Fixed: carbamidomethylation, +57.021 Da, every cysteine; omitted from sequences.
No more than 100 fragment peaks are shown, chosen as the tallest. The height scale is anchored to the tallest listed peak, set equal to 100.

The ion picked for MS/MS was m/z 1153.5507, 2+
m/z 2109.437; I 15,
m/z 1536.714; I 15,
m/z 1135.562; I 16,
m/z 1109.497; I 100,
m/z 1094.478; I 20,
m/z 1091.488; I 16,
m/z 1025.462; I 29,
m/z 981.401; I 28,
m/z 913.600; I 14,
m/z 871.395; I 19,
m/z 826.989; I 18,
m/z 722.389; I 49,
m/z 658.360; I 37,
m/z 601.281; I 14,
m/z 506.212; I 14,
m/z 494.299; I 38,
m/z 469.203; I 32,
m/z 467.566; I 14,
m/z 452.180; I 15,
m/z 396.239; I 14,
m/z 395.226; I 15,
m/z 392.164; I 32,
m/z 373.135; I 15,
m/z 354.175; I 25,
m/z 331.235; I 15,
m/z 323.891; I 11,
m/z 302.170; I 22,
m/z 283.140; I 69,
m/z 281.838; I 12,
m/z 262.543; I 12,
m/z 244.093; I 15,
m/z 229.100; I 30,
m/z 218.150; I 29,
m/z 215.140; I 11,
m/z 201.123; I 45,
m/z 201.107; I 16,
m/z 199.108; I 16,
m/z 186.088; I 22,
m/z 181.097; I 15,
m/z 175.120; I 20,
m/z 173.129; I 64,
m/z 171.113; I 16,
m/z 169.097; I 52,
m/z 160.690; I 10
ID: SLTPANADVDDLEENPMYLAK, good, 90%
PTMs: none
Elemental formula: C99H156N24O37S
Monoisotopic mass: 2305.0784 Da
Share of listed intensity explained: 41%
Species: Chlamydomonas reinhardtii
Precursor neutral mass: 2305.087 Da
Peptide ends: one end was not made by the enzyme
Order not fixed by the main ion series: S1-L2, P4-D8, V9-N15, P16-M17, A20-K21
Fragment ions: internal PAN (283.140); a(2)+ (173.129); y(6)+ (722.389); b(2)+ (201.123); y(4)+ (494.299); internal PMY (392.164); internal PANAD (469.203); y(2)+ (218.150); internal PANA (354.175); b(3)+ (302.170); y(13)+ (1536.714); y(3)+ (331.235); internal EEN (373.135)

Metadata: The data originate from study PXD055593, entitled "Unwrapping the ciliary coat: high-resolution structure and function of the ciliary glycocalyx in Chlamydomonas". Origin (species): Chlamydomonas reinhardtii. The study characterises the ciliary glycocalyx of Chlamydomonas reinhardtii, whose main component is the mucin-like glycoprotein FMG1B, using cryo-EM, cryo-ET and proteomics, and compares wild type with fmg1b and fmg1a-fmg1b mutants. The runs deposited here are in-source CID LC-MS/MS analyses of isolated cilia from the wild-type strain, used to identify N-glycosites of FMG1B. Recorded for this sample: strain: M32; genotype: wild type; material: isolated cilia. Proteins were subjected to digestion with trypsin. The measurements used Q Exactive HF as the mass spectrometer and HCD for fragmentation.